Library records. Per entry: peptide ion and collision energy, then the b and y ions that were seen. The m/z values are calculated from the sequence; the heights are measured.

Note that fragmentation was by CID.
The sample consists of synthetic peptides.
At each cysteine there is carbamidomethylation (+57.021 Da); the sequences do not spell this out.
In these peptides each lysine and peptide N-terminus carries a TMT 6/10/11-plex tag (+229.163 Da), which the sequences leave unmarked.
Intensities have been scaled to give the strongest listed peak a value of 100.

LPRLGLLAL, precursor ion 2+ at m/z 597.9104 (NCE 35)
203.14,4.00 y2
316.22,3.00 y3
343.25,35.01 b1
355.25,2.00 b4++
383.76,4.00 b5++
426.79,10.00 y8++
440.31,16.00 b2
496.84,58.01 b7++
532.36,87.99 b8++
755.51,1.00 y7
766.51,1.00 b5
852.57,100.00 y8
879.60,8.00 b6
992.68,10.00 b7
1063.72,3.00 b8

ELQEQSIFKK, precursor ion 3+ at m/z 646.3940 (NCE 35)
188.64,1.00 y1++
359.21,39.99 b1
367.27,13.00 y2++
376.28,35.01 y1
440.80,30.00 y3++
472.30,30.00 b2
497.35,33.01 y4++
540.86,36.01 y5++
600.36,36.01 b3
604.89,100.00 y6++
669.41,29.00 y7++
729.40,48.00 b4
733.53,68.02 y2
781.45,37.99 b9++
789.98,97.02 y9++
857.46,20.00 b5
880.60,37.01 y3
944.49,18.99 b6
993.69,6.00 y4
1057.57,9.00 b7
1080.72,8.00 y5
1204.64,5.00 b8
1208.78,3.00 y6
1337.82,3.00 y7

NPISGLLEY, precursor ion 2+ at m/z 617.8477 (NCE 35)
311.12,17.85 y2
344.21,14.29 b1
424.21,28.57 y3
537.29,3.57 y4
554.35,53.57 b3
594.31,10.71 y5
641.38,14.29 b4
681.35,28.57 y6
698.40,10.71 b5
811.49,100.00 b6
891.48,7.14 y8
924.57,78.55 b7
1053.61,17.85 b8

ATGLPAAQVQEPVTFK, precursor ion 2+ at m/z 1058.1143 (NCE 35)
301.21,2.00 b1
376.28,12.00 y1
402.26,7.00 b2
459.28,26.00 b3
523.34,12.00 y2
572.36,70.02 b4
624.39,24.00 y3
669.41,4.00 b5
723.46,3.00 y4
723.91,3.00 y11++
740.45,17.00 b6
772.44,8.00 y12++
811.49,21.00 b7
820.51,100.00 y5
828.98,2.00 y13++
939.55,31.01 b8
949.56,21.00 y6
1038.61,23.00 b9
1077.61,18.99 y7
1166.67,18.01 b10
1176.68,24.00 y8
1295.72,54.00 b11
1304.74,15.00 y9
1375.78,16.00 y10
1446.82,4.00 y11
1491.84,11.00 b13
1543.87,89.01 y12
1592.88,5.00 b14
1656.95,2.00 y13
1713.97,5.00 y14
1739.95,4.00 b15
1815.02,4.00 y15

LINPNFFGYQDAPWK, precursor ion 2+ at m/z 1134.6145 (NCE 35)
343.25,8.00 b1
376.28,13.00 y1
456.34,17.00 b2
562.36,8.00 y2
570.38,33.01 b3
659.41,52.00 y3
667.43,4.00 b4
730.44,100.00 y4
781.48,9.00 b5
845.47,12.00 y5
849.93,5.00 y12++
906.95,1.00 y13++
928.55,18.01 b6
973.53,8.00 y6
1075.61,22.00 b7
1193.62,21.00 y8
1295.70,10.00 b9
1340.68,16.00 y9
1423.76,7.00 b10
1487.75,6.00 y10
1538.78,77.00 b11
1601.80,3.00 y11
1609.82,24.00 b12
1698.85,35.01 y12
1812.89,14.00 y13
1892.95,3.00 b14
1925.97,6.00 y14

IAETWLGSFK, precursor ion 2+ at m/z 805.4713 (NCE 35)
343.25,25.00 b1
376.28,20.00 y1
414.29,20.00 b2
523.34,20.00 y2
543.33,52.00 b3
610.38,17.00 y3
644.38,39.99 b4
667.40,100.00 y4
780.48,56.98 y5
830.46,37.99 b5
943.55,50.98 b6
966.56,47.00 y6
1000.57,17.00 b7
1067.61,56.98 y7
1087.60,12.00 b8
1196.65,24.00 y8
1234.67,5.00 b9
1267.69,58.01 y9